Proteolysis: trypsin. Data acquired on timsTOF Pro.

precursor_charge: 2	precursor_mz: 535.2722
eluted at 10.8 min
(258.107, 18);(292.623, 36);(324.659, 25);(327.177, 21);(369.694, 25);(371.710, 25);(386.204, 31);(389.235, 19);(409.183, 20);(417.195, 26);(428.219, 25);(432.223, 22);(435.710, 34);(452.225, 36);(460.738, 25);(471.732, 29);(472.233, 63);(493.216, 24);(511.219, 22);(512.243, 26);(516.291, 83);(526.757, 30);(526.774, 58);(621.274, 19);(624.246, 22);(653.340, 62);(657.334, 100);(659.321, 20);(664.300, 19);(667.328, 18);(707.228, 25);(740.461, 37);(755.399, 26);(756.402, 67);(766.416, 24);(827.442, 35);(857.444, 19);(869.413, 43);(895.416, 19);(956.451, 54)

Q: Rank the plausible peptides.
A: LSDTHQAAAR
ID confidence: 98%

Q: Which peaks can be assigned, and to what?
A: 516.291 [y5] | 653.340 [y6] | 327.177 [y6++] | 869.413 [y8] | 956.451 [y9] | 417.195 [b4] | 895.416 [b9] | 664.300 [b6-H2O] | 526.757 [precursor-NH3++]

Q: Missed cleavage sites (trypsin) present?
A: Count: 0.

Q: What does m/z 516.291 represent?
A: Ion y5 is the peak at m/z 516.291: the last 5 residues (QAAAR), charge 1+.

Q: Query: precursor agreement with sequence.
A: -1.3 ppm, based on a calculated m/z of 535.2729.

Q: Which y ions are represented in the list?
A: y5, y6, y8 and y9.